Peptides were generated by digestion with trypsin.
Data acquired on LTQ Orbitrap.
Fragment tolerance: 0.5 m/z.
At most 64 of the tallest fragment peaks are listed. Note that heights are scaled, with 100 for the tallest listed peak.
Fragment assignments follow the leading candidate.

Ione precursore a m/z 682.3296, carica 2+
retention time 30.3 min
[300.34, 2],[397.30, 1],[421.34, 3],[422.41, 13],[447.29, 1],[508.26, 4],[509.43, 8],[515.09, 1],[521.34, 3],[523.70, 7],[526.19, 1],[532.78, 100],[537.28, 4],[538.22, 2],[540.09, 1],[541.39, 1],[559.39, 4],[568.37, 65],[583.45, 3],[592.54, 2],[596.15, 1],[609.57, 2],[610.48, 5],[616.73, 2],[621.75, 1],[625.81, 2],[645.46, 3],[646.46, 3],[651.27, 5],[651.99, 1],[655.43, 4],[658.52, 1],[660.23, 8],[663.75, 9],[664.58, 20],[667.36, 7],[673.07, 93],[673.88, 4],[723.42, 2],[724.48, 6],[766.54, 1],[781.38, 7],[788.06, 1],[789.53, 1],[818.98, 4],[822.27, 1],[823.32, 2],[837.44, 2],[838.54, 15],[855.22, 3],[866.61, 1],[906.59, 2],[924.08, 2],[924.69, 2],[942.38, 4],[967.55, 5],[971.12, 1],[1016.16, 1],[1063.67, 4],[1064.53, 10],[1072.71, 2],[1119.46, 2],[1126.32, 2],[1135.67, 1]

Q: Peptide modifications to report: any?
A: Yes: a heavy SILAC label on R15.

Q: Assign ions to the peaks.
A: 422.41 [y4], 509.43 [y5 +S], 610.48 [y6 +T], 667.36 [y7 +G], 724.48 [y8 +G], 781.38 [y9 +G], 838.54 [y10 +G], 967.55 [y11 +E], 1064.53 [y12 +P], 532.78 [y12^2+], 568.37 [y13^2+ +A], 300.34 [b3 +LDA], 583.45 [b6 +PEG], 942.38 [b11], 508.26 [b5-H2O], 673.07 [precursor-H2O^2+]

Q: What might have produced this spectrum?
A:
* LDAPEGGGGTSPSGR(+6.02) - confident

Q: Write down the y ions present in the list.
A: y4, y5, y6, y7, y8, y9, y10, y11, y12 and y13.